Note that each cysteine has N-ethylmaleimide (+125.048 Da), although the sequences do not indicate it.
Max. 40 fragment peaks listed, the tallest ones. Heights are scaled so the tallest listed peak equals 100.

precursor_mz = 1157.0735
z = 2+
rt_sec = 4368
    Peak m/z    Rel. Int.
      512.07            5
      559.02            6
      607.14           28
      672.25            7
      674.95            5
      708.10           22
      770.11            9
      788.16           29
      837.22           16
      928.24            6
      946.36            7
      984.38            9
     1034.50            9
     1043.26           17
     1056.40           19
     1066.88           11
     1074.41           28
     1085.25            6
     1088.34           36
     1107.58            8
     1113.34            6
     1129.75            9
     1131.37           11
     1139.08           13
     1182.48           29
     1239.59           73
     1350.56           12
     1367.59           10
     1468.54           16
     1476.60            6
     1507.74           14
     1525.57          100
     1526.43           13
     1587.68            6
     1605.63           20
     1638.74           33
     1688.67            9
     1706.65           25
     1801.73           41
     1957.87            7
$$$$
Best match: VQQGVYIGTQGPTFETPAEYK, probability 99%
Chemical formula: C105H157N25O34; Calculated monoisotopic mass: 2312.1325 Da; Mass error: -0.0 ppm; Backbone bonds with an ion: 15 of 20; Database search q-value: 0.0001; Precursor neutral mass: 2312.132 Da; Stretches of unproven order: G4-V5, P17-K21
Peak assignments:
- 512.07: b5
- 607.14: y5
- 708.10: y6
- 788.16: b7
- 837.22: y7
- 928.24: b9-H2O
- 946.36: b9
- 984.38: y8
- 1034.50: y19-H2O++
- 1043.26: y19++
- 1056.40: b10-H2O
- 1074.41: b10
- 1085.25: y9
- 1107.58: y20++
- 1113.34: b11-H2O
- 1131.37: b11
- 1182.48: y10
- 1239.59: y11
- 1350.56: y12-NH3
- 1367.59: y12
- 1468.54: y13
- 1476.60: b14
- 1525.57: y14
- 1526.43: y14 iso1
- 1587.68: b15-H2O
- 1605.63: b15
- 1638.74: y15
- 1688.67: b16-H2O
- 1706.65: b16
- 1801.73: y16
- 1957.87: y18

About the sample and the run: Protein cleavage by trypsin. The instrument in this experiment was Orbitrap Fusion Lumos; ions were fragmented by CID. Fragment tolerance: 0.5 m/z.